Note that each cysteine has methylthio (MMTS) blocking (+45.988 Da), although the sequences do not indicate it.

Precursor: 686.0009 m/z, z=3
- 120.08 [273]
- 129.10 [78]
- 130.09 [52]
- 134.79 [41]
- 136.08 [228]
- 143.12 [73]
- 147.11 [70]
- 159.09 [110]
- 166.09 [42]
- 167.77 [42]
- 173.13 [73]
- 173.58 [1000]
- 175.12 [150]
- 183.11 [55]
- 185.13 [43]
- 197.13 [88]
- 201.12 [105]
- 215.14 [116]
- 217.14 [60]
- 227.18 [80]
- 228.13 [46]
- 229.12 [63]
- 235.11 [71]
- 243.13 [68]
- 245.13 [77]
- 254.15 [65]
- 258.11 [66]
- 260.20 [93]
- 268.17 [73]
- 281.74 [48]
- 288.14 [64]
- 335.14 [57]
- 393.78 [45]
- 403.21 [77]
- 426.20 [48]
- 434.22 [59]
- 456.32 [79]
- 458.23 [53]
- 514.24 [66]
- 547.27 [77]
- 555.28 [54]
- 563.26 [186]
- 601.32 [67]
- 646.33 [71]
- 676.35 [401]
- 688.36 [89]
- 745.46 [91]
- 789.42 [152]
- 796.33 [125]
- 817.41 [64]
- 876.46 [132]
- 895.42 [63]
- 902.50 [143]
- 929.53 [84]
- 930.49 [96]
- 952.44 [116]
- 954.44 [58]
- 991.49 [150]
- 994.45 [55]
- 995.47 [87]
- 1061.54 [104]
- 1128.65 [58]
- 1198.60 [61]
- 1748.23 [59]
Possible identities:
- APMEFGYVGIDSILEQMR (prob. 0.99)
Chemical formula: C91H142N22O28S2; Intensity explained: 31%; Cleavages seen: 10 of 17; Observed mass: 2054.981 Da; Order taken from the database: A1-Y7, Q16-M17
Assigned peaks: 175.12 is y1; 434.22 is y3; 563.26 is y4; 676.35 is y5; 789.42 is y6; 876.46 is y7; 991.49 is y8; 796.33 is b7; 895.42 is b8; 952.44 is b9; 120.08 is Imm-F; 136.08 is Imm-Y

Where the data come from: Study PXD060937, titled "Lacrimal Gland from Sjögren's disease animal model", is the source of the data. Species sampled: Mus musculus. Sample conditions: material: lacrimal gland; strain: NOR/LtJ (NOD-derived); health: Sjögren's disease model (dry eye); time: 38 weeks of age; extract: urea lysate, S-Trap tryptic digest. Proteolysis was carried out with trypsin. Measured on Orbitrap Fusion ETD (HCD).